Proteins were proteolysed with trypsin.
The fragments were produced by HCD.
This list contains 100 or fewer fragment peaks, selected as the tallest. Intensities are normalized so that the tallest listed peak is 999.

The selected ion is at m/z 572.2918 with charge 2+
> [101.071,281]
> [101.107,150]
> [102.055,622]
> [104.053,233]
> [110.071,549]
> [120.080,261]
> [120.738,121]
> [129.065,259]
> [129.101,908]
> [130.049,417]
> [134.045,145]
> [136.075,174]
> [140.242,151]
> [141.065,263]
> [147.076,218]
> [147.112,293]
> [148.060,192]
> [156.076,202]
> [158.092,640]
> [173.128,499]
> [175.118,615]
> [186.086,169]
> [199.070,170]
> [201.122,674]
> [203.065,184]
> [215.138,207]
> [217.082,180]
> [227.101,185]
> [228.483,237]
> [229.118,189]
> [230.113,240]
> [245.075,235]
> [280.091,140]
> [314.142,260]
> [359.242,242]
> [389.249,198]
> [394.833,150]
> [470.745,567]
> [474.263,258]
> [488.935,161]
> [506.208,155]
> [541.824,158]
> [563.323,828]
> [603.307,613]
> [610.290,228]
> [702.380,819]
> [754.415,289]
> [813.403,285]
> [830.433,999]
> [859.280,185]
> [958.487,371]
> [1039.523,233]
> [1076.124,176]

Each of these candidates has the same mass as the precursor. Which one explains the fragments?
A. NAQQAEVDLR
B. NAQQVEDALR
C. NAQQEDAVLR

Candidate B. Matched ions (b and y): 6 for A, 9 for B and 6 for C.

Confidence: high, 99%
Identified fragments:
immonium Q: 101.07
immonium E: 102.06
a2: 158.09
y1: 175.12
b2: 186.09
b3: 314.14
y3: 359.24
y8-H2O²⁺: 470.75
y4: 474.26
y5: 603.31
y6: 702.38
y7-NH3: 813.40
y7: 830.43
y8: 958.49